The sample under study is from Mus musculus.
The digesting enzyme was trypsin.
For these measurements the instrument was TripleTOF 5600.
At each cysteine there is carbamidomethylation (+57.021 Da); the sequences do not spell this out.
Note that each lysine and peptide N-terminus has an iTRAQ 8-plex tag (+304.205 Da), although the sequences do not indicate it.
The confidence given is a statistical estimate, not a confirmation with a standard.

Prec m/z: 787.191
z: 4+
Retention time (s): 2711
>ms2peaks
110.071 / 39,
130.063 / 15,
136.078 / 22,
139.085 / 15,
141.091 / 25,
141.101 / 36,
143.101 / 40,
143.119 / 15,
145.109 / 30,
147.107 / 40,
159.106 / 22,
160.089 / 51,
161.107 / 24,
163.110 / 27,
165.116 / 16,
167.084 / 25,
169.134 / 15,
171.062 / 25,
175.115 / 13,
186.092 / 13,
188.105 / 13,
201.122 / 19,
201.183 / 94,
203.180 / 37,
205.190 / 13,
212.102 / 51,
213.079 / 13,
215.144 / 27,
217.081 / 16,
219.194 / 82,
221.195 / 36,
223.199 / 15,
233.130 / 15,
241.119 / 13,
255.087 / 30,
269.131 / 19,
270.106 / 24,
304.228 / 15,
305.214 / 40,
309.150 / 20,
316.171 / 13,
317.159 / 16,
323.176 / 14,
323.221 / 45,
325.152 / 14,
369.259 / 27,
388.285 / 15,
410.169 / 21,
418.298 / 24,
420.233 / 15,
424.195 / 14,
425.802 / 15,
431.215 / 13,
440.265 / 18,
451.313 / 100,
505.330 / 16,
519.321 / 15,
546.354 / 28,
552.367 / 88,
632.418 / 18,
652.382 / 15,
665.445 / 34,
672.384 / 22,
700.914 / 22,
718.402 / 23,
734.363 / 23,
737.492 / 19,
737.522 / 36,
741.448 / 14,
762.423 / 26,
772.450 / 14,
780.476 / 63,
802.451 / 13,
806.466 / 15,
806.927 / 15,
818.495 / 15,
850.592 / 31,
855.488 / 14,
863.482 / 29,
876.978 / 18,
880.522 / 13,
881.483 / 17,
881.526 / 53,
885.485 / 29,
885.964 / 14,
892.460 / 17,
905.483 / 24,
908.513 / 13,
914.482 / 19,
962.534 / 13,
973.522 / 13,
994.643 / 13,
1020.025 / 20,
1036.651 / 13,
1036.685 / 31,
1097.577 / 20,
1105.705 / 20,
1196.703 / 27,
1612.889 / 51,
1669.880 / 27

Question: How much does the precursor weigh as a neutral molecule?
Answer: By the relation M = (m/z − 1.00728) × 4, M is 3144.735 Da.

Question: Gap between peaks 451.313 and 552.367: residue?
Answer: The gap equals 101.054 and corresponds to threonine (T), which has a residue mass of 101.048.

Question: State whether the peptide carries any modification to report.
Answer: No.

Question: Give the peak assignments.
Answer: 451.313 y1, 552.367 y2, 665.445 y3, 780.476 y4, 881.526 y5, 737.522 b1, 369.259 b1++, 850.592 b2, 425.802 b2++, 1036.685 b3, 1196.703 b4, 672.384 b5++, 700.914 b6++, 1612.889 b8, 806.927 b8++, 1669.880 b9, 885.964 b10++, 914.482 b11++, 1020.025 b13++, 876.978 b10-H2O++, 905.483 b11-H2O++, 270.106 int(GPD), 431.215 int(TDIT), 305.214 whole tag

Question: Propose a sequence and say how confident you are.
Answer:
* KIWCFGPDGTGPNILTDITK (prob. 0.99)

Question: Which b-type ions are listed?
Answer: b1, b2, b3, b4, b5, b6, b8, b9, b10, b11 and b13.